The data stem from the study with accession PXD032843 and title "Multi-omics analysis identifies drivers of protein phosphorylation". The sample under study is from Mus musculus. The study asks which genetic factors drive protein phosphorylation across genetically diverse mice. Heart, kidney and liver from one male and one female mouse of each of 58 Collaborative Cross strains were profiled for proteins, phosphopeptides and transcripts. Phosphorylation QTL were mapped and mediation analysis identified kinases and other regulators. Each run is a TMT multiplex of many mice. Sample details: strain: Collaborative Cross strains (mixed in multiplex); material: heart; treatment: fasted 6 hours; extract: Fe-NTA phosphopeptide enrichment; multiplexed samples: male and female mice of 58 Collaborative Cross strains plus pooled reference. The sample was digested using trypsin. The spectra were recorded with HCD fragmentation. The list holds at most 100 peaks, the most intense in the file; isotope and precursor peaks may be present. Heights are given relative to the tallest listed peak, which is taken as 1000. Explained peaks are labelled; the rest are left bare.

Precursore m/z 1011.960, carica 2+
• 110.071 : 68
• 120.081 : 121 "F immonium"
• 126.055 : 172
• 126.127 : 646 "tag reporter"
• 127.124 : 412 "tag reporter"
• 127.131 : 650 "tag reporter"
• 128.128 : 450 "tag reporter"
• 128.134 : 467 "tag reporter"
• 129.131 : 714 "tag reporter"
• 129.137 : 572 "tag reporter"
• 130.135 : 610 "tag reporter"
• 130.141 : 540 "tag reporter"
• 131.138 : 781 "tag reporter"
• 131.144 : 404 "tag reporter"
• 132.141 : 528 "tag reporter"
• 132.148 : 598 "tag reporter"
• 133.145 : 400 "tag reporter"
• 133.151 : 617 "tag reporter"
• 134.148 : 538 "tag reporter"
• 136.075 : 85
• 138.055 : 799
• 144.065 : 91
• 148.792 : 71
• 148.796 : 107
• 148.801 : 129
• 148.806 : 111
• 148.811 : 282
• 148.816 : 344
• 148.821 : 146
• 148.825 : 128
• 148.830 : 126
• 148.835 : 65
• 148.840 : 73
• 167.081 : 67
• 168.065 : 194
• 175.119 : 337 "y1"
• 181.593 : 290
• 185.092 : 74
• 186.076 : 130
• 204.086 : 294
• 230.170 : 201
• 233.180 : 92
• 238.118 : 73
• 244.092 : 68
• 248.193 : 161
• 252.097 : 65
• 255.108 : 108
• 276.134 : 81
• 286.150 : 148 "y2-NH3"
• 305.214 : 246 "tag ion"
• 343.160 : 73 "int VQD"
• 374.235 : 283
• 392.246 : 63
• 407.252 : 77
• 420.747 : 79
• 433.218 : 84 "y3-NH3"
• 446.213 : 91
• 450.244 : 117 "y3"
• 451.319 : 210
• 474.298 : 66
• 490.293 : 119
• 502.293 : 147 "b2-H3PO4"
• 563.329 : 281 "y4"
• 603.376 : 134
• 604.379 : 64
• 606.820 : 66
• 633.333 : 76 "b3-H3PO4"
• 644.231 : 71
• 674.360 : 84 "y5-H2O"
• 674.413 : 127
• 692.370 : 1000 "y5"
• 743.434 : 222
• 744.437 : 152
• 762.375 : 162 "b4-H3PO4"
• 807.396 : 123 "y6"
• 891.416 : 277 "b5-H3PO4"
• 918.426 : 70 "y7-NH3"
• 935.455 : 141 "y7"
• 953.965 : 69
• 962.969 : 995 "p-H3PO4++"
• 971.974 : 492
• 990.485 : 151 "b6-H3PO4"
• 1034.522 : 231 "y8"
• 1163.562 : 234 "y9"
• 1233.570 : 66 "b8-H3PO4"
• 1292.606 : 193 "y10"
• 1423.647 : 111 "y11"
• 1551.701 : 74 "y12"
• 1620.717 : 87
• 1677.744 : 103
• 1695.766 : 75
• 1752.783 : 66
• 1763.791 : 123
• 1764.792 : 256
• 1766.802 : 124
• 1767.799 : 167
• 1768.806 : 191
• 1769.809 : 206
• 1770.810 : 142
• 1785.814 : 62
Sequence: (tmtpro)-S(ph)QMEEVQDELFQR (near certain, 99%)
PTMs: a TMTpro tag on the N-terminus and phosphorylation on S1 | Chemical formula: C76[13C]7H133N20[15N]2O32PS | Calculated mass: 2021.9090 Da | Bond coverage: 11 of 12 | Protein: Epidermal growth factor receptor kinase substrate 8 (Eps8, Q08509) | Protein positions: 684-696 | Species: Mus musculus | Measured neutral mass: 2021.905 Da | Residues the ladder does not order: F11-Q12